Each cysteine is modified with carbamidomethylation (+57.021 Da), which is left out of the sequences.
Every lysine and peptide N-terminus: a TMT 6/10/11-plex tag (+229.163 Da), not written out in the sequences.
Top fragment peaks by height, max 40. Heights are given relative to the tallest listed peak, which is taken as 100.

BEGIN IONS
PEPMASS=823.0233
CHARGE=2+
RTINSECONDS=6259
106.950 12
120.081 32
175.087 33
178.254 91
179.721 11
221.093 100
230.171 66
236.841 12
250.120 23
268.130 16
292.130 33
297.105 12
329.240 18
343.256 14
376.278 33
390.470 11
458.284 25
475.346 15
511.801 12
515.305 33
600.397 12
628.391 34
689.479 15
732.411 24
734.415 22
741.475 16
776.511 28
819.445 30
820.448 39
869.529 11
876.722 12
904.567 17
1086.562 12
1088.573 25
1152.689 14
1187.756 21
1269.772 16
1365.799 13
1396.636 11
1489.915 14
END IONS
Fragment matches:
376.28	y1 +K
475.35	y2 +V
689.48	y4 +TL
776.51	y5 +S
904.57	y6 +Q
1187.76	y9 +GIL
329.24	b1 +V
458.28	b2 +E
515.31	b3 +G
628.39	b4 +I
741.48	b5 +L
869.53	b6 +Q
1269.77	b10
1152.69	b9-H2O
600.40	a4
230.17	cleaved tag
Hits: {"VEGILQSTLVK": "almost certain, 99%"}
Chemical formula: C69[13C]8H135N15[15N]2O21
Precursor mass error: +5.6 ppm
Share of listed intensity explained: 38%
Order taken from the database: T8-L9

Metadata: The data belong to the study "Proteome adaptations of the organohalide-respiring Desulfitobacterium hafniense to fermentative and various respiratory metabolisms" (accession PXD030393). The specimen is from Desulfitobacterium hafniense DCB-2. Cell pellets sonicated, SDS-solubilised, FASP digestion with Lys-C/trypsin, TMT10plex labelling, pooled, OFF-Gel fractionation into 12 fractions; nano RP C18 LC on Orbitrap Fusion Lumos, top-speed DDA with HCD. Experimental condition: strain: DCB-2; material: cells; extract: OFF-Gel peptide fraction; fraction: 06. Cleavage enzyme: trypsin. Acquisition details: instrument Orbitrap Fusion Lumos, fragmentation HCD.